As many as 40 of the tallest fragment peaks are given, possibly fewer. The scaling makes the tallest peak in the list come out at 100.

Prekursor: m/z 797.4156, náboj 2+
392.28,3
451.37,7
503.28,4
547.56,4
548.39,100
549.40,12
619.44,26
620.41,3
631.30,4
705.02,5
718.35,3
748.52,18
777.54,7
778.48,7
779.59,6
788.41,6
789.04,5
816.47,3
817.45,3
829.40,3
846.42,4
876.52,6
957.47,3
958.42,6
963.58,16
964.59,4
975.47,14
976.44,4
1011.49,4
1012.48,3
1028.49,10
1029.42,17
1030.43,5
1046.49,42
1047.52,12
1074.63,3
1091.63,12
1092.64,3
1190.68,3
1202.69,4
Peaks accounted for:
451.37 y1 +K(tmtpro)
548.39 y2 +P
619.44 y3 +A
748.52 y4 +E
876.52 y5 +Q
963.58 y6 +S
1091.63 y7 +Q
1190.68 y8 +V
705.02 y10(2+) +SM
503.28 b5
631.30 b6 +Q
718.35 b7 +S
846.42 b8 +Q
975.47 b9 +E
1046.49 b10 +A
1074.63 y7-NH3
829.40 b8-NH3
957.47 b9-H2O
958.42 b9-NH3
1028.49 b10-H2O
1029.42 b10-NH3
788.41 p-H2O(2+)
549.40 y2+i
620.41 y3+i
964.59 y6+i
976.44 b9+i
1030.43 b10-NH3+i
1047.52 b10+i
1092.64 y7+i
Shortlist:
* NASMVQSQEAPK(tmtpro), 0.99
PTMs: a TMTpro tag on K12
Chemical formula: C60[13C]7H113N17[15N]2O23S
Monoisotopic mass: 1592.8153 Da
Error: +0.8 ppm
Source protein: Ribosome-binding protein 1 (Rrbp1, F1M853)
Taxon: Rattus norvegicus
Observed mass: 1592.817 Da

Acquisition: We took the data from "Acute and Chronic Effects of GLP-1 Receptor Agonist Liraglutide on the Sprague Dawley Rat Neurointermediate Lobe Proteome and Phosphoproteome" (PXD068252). In terms of species, the sample is from Rattus norvegicus. Recorded for this sample: material: neurointermediate lobe of pituitary; strain: Sprague Dawley; fraction: 12. The peptides result from digestion with trypsin. For these measurements the instrument was Orbitrap Fusion Lumos and fragmentation was done by CID. The fragment scans are low resolution (about ±0.5 m/z).